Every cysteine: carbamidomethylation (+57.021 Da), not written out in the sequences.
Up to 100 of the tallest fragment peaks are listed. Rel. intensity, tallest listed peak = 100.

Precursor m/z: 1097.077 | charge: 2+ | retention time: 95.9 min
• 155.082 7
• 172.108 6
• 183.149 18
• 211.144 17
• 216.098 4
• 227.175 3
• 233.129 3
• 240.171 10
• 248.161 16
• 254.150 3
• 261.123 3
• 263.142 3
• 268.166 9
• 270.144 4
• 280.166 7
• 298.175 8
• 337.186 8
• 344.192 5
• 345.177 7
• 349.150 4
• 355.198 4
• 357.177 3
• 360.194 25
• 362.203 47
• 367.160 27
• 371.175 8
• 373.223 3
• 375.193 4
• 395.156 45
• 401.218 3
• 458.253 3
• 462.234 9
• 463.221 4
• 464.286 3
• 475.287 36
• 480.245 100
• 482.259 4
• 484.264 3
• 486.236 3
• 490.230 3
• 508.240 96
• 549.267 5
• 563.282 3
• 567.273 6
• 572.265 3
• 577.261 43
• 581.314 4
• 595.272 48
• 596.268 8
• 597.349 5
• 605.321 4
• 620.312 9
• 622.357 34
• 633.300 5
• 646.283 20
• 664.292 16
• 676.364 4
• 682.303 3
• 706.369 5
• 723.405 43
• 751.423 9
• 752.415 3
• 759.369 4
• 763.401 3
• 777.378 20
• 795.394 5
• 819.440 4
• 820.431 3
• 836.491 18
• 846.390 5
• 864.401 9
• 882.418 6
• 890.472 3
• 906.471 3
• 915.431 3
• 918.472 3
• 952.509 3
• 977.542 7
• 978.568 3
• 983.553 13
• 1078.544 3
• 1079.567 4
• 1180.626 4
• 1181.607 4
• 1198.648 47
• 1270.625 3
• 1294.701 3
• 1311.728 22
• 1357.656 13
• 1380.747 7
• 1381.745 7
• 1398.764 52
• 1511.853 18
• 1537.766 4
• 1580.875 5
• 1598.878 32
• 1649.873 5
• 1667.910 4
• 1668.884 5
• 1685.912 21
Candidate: (pyro)-QEGPLSSLSLTNFLTFLNTK [99%]
Chemical formula: C100H157N23O32
Organism: Psylliodes chrysocephalus
Identified fragments:
* 480.25 = a5
* 508.24 = b5
* 1398.76 = y12
* 595.27 = b6
* 1198.65 = y10
* 362.20 = y3
* 395.16 = b4
* 577.26 = b6-H2O
* 723.41 = y6
* 475.29 = y4
* 622.36 = y5
* 1598.88 = y14
* 367.16 = a4
* 1311.73 = y11
* 1685.91 = y15
* 777.38 = b8-H2O
* 836.49 = y7
* 183.15 = internal PL-CO
* 1511.85 = y13
* 211.14 = internal PL
* 664.29 = b7-H2O
* 248.16 = y2
* 1357.66 = b13
* 983.55 = y8
* 268.17 = internal GPL
* 298.18 = internal PLS
* 155.08 = internal GP
* 1381.75 = y12-NH3
* 1380.75 = y12-H2O
* 345.18 = y3-NH3
* 280.17 = internal PLS-H2O
* 567.27 = a6
* 882.42 = b9
* 344.19 = y3-H2O
* 795.39 = b8
* 1668.88 = y15-NH3
* 1580.88 = y14-H2O
* 1667.91 = y15-H2O
* 355.20 = internal GPLS
* 1180.63 = y10-H2O
* 216.10 = internal TN
* 490.23 = b5-H2O
* 1294.70 = y11-NH3
* 682.30 = b7
* 1078.54 = b11-H2O

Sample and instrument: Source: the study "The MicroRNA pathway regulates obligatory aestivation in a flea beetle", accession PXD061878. Sample: Psylliodes chrysocephalus. The sample: material: whole body, adult females (pool of 4). The proteins were cleaved with trypsin. Mass spectrometer: Q Exactive. Fragmentation method: HCD.